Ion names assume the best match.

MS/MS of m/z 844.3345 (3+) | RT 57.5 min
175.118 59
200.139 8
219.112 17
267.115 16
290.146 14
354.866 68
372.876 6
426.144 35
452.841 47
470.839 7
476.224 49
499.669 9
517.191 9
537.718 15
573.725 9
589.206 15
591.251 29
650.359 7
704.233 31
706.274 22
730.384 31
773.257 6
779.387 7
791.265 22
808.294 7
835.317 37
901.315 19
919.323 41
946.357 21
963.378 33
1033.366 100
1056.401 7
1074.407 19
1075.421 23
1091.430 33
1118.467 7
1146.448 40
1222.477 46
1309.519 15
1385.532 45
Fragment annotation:
175.118,y1
290.146,y2
476.224,y3
591.251,y4
706.274,y5
835.317,y6
963.378,y7
1091.430,y8
1222.477,y9
1385.532,y10
426.144,b3
589.206,b4
704.233,b5
791.265,b6
919.323,b7
1033.366,b8
517.191,b8++
1146.448,b9
573.725,b9++
1309.519,b10
946.357,y7-NH3
1074.407,y8-NH3
773.257,b6-H2O
901.315,b7-H2O
Proposed peptide: [+42.0106]-MDHYDSQNIYMQQEDDWDR (99%)
Elemental formula: C106H147N29O40S2
Precursor mass error: +0.6 ppm
Share of listed intensity explained: 72%
Bond coverage: 16 of 18
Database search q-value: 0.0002
Neutral mass: 2529.982 Da

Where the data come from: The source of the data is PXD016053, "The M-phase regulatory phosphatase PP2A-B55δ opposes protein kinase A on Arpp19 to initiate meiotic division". The sample was obtained from Xenopus laevis. The protease used was trypsin. Data acquired on Q Exactive Plus.